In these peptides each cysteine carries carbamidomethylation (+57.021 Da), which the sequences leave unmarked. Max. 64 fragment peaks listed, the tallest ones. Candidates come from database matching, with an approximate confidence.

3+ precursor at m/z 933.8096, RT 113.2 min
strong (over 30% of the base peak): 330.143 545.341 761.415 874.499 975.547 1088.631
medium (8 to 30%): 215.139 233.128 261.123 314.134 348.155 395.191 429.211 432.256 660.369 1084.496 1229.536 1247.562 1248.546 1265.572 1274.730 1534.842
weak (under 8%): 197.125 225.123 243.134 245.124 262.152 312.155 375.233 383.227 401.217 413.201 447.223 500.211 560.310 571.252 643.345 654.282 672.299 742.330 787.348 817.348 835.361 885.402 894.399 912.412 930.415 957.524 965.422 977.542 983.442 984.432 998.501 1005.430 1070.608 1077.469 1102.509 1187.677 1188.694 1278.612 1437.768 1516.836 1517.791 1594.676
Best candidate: ELSTPTDWATYPYSVITLTDLGLSR (prob. 99%)
Theoretical neutral mass: 2798.4014 Da
Precursor error: +2.0 ppm
Matched intensity: 83%
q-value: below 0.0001
From protein: Protein kinase domain-containing protein (SMACR_04444, A0A8S9A2V5)
Location: 598-622
Order not shown by the fragments: E1-L2, S3-W8, A9-T10, P12-Y13, S14-V15, S24-R25
Matched peaks: 262.152: y2, 375.233: y3, 432.256: y4, 545.341: y5, 660.369: y6, 761.415: y7, 874.499: y8, 975.547: y9, 1088.631: y10, 1274.730: y12, 1534.842: y14, 243.134: b2, 930.415: b8, 1102.509: b10, 1265.572: b11, 245.124: y2-NH3, 643.345: y6-NH3, 957.524: y9-H2O, 1070.608: y10-H2O, 1516.836: y14-H2O, 225.123: b2-H2O, 312.155: b3-H2O, 413.201: b4-H2O, 912.412: b8-H2O, 983.442: b9-H2O, 1084.496: b10-H2O, 1247.562: b11-H2O, 215.139: a2, 233.128: int. YP-CO, 261.123: int. YP, 314.134: int. PTD, 330.143: int. PYS-H2O, 348.155: int. PYS, 447.223: int. PYSV, 500.211: int. PTDW, 560.310: int. PYSVI, 571.252: int. PTDWA, 672.299: int. PTDWAT

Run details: The sample was prepared from Sordaria macrospora. Sample conditions: strain: R19027 (wild type); genotype: wild type; genome: PRJNA391581; material: mycelium; time: 7 days; medium: BMM liquid medium; method: trypsin digestion, pH 8. The sample was digested using trypsin.